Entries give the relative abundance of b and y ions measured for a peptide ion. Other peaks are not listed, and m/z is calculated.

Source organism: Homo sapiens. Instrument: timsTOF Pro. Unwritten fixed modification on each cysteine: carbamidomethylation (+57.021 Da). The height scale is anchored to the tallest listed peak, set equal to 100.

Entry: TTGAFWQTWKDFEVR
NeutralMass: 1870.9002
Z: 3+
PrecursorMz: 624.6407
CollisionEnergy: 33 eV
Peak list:
(260.1241 43) (b3)
(274.1874 58) (y2)
(403.2299 43) (y3)
(540.7773 71) (y8++)
(550.2984 78) (y4)
(604.2984 100) (b10++)
(604.8066 84) (y9++)
(665.3253 61) (y5)
(697.8462 70) (y10++)
(771.3804 65) (y11++)
(793.4203 28) (y6)
(806.8990 71) (y12++)
(835.4097 87) (y13++)
(885.9335 54) (y14++)
(979.4996 18) (y7)
(1080.5472 53) (y8)
(1208.6058 69) (y9)
(1394.6852 58) (y10)

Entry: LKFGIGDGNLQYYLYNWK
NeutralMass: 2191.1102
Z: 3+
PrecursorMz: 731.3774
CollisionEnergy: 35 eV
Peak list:
(333.1921 38) (y2)
(443.7265 49) (y6++)
(446.2762 39) (b4)
(447.2350 41) (y3)
(508.2822 36) (b10++)
(525.2582 50) (y7++)
(559.3602 33) (b5)
(589.2875 66) (y8++)
(610.2984 32) (y4)
(616.3817 10) (b6)
(653.8431 41) (b12++)
(723.3824 100) (y5)
(731.4086 41) (b7)
(788.4301 53) (b8)
(886.4457 57) (y6)
(902.4387 22) (y15++)
(902.4730 90) (b9)
(1015.5571 43) (b10)
(1049.5092 9) (y7)
(1143.6157 36) (b11)
(1177.5676 9) (y8)

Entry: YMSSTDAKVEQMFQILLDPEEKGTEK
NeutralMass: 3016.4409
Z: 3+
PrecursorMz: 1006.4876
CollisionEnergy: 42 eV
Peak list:
(459.2324 53) (y8++)
(570.2228 27) (b5)
(629.8299 79) (y11++)
(686.2996 82) (b12++)
(691.3621 32) (y6)
(759.8338 59) (b13++)
(823.8631 76) (b14++)
(917.4575 49) (y8)
(936.9471 75) (b16++)
(953.4850 100) (y16++)
(1032.4844 34) (y9)
(1067.5404 70) (y18++)